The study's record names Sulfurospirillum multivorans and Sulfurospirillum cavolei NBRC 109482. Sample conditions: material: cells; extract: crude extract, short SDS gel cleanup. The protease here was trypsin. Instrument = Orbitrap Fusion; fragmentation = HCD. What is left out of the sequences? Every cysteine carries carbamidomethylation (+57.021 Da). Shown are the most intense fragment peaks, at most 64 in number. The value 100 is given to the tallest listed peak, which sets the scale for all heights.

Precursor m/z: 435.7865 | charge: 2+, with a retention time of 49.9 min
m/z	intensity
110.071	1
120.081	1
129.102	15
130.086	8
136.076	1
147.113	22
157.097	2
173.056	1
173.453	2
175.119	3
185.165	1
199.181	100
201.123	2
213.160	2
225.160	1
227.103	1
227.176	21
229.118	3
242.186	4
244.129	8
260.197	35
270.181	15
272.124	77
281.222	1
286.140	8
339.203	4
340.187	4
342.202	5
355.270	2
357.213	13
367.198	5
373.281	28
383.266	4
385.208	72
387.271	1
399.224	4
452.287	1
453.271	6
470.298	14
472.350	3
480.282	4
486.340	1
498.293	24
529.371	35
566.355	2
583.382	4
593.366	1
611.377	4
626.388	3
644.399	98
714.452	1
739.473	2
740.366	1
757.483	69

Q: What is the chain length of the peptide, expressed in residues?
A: Residue count: 8.

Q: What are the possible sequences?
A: ILDGVLIK (confidence 0.99)

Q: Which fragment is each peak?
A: {"199.181": "a2+", "644.399": "y6+", "272.124": "int. DGV", "385.208": "int. LDGV", "757.483": "y7+", "260.197": "y2+", "529.371": "y5+", "373.281": "y3+", "498.293": "b5+", "147.113": "y1+", "227.176": "b2+", "129.102": "y1-H2O+", "270.181": "int. GVL", "470.298": "a5+", "130.086": "y1-NH3+", "286.140": "int. LDG", "342.202": "b3+", "383.266": "int. GVLI", "399.224": "b4+", "242.186": "y2-H2O+", "611.377": "b6+", "583.382": "a6+", "480.282": "b5-H2O+", "626.388": "y6-H2O+", "229.118": "int. LD", "472.350": "y4+", "213.160": "int. VL", "201.123": "int. LD-CO", "739.473": "y7-H2O+", "157.097": "int. GV", "355.270": "y3-H2O+", "173.056": "int. DG", "185.165": "int. VL-CO", "593.366": "b6-H2O+"}

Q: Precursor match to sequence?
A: The computed m/z is 435.7866; the error is therefore -0.2 ppm.

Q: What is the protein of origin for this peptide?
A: RNA-binding domain-containing protein (SMUL_1975, A0AA86E035, Sulfurospirillum multivorans), residues 281 to 288.